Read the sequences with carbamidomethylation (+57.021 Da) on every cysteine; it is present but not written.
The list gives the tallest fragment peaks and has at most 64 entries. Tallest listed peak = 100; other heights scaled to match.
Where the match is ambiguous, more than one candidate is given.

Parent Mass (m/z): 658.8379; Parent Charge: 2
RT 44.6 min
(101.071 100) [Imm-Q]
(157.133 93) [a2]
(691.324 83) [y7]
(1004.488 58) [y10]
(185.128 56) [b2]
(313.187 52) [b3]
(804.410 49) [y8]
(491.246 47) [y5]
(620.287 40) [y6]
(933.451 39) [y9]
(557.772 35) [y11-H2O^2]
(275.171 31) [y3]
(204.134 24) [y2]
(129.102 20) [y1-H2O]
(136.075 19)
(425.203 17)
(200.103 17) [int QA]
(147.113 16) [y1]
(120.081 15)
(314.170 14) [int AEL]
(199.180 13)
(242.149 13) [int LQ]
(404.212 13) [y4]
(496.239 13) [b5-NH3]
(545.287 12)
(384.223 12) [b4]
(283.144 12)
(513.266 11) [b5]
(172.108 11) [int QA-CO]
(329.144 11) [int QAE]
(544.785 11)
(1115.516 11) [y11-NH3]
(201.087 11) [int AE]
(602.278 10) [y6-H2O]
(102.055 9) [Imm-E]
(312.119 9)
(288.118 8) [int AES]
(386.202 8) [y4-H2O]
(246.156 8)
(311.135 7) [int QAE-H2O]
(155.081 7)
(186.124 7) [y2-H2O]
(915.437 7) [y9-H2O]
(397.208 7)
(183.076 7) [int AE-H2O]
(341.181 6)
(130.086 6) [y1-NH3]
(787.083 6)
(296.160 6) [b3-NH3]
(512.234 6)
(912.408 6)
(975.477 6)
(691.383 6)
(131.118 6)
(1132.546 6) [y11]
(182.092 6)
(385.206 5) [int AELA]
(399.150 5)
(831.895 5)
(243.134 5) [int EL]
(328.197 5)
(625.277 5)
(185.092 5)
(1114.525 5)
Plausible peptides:
#1 ALQAELAESEAGK [almost certain, 99%]
Mods: none | Formula: C55H93N15O22 | Monoisotopic mass: 1315.6620 Da | Matched intensity: 82% | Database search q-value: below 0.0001 | Source protein: Sepiapterin reductase (A0A8C4FCE9) | Location: 91-103 | Species: Dicentrarchus labrax | Precursor neutral mass: 1315.661 Da

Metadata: Species of origin: Dicentrarchus labrax. Sample details: material: liver; time: 85 days of feeding. Proteolysis: trypsin. Data acquired on Q Exactive.